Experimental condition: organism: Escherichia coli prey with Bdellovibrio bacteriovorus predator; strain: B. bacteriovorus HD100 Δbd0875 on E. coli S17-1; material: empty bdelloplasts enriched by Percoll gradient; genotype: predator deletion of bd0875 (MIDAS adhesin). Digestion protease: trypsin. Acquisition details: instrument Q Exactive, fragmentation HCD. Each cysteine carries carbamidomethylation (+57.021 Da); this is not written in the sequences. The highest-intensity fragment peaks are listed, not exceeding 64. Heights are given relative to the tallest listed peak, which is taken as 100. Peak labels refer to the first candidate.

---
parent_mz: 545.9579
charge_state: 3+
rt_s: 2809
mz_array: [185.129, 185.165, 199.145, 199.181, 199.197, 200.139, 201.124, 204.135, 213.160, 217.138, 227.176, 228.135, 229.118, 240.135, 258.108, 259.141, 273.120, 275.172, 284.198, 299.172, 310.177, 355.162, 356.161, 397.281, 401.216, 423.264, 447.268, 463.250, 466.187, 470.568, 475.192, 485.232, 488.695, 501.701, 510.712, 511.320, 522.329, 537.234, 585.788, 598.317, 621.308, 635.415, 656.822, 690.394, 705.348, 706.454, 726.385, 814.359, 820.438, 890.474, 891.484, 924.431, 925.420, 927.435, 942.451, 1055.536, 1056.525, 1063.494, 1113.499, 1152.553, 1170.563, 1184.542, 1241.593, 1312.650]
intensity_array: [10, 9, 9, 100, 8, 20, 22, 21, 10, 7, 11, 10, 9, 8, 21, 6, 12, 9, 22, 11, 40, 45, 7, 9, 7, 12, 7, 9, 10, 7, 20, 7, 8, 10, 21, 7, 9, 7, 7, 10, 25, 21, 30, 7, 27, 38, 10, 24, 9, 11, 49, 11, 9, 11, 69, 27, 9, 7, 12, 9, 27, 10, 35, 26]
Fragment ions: -
First choice: no confident match
Precursor neutral mass: 1634.852 Da